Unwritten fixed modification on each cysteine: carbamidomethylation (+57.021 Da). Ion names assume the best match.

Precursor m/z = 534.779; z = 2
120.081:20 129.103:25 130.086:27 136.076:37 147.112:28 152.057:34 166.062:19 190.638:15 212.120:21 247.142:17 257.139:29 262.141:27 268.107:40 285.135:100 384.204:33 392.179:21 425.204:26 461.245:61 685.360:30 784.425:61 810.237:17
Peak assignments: y1 147.11, y2 262.14, y3 425.20, y5 685.36, y6 784.43, y7++ 461.25, b2 285.14, b3 384.20, y1-H2O 129.10, y1-NH3 130.09, a2 257.14, internal VF 247.14, immonium F 120.08, immonium Y 136.08
Interpretation: FHVFLYDK
Conf.: 99%
Modified residues: none
Formula: C54H73N11O12
Calculated mass: 1067.5440 Da
Share of listed intensity explained: 76%
Cleavages seen: 6 of 7
Protein: DNA, SC010 (AO090010000182, Q2TXE1)
Location: 47-54
Taxon: Aspergillus oryzae
Termini: one end was not made by the enzyme
Order not fixed by the main ion series: F4-L5

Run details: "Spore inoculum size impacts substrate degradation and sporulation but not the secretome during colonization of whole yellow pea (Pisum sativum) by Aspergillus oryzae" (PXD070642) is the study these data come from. The study covers Lathyrus oleraceus and Aspergillus oryzae RIB40. The sample: material: aqueous extract of colonized pea; time: 7 days; medium: whole yellow pea (solid-state fermentation). enzyme=trypsin. Spectra from Orbitrap Exploris 480.